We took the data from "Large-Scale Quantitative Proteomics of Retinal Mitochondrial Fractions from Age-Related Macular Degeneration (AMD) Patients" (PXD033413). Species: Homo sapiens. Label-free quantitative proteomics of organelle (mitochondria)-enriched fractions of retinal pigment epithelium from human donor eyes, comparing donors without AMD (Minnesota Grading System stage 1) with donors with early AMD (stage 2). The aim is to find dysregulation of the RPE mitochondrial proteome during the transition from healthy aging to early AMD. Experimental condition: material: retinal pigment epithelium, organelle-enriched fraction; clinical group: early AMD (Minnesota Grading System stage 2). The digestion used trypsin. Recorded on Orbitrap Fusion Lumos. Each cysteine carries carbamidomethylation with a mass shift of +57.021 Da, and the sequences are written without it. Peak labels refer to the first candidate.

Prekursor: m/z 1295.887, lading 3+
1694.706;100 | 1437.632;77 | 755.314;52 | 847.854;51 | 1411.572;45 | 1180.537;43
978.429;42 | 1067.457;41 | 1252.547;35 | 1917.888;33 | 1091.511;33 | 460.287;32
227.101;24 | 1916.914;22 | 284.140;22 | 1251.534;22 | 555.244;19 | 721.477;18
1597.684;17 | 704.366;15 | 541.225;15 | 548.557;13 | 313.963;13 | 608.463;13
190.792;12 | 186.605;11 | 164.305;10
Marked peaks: 460.287 = y4; 704.366 = y6 +ED; 978.429 = y8 +CN; 1091.511 = y9 +I; 1251.534 = y10 +C; 1411.572 = y11 +C; 1694.706 = y13 +PW; 847.854 = y13²⁺; 1437.632 = y23²⁺; 555.244 = b6; 227.101 = int EP; 284.140 = int PW; 541.225 = int PEAQD
ID: GAEPEAQDVDPRPEAEEEELPWCCICNEDATLR
Probability correct: 0.90
Elemental formula: C160H245N45O62S3 | Calculated monoisotopic mass: 3884.6564 Da | Matched intensity: 60% | Bond coverage: 9 of 32 | Protein match: Abscission/NoCut checkpoint regulator (ZFYVE19, Q96K21) | Organism: Homo sapiens | Neutral mass: 3884.639 Da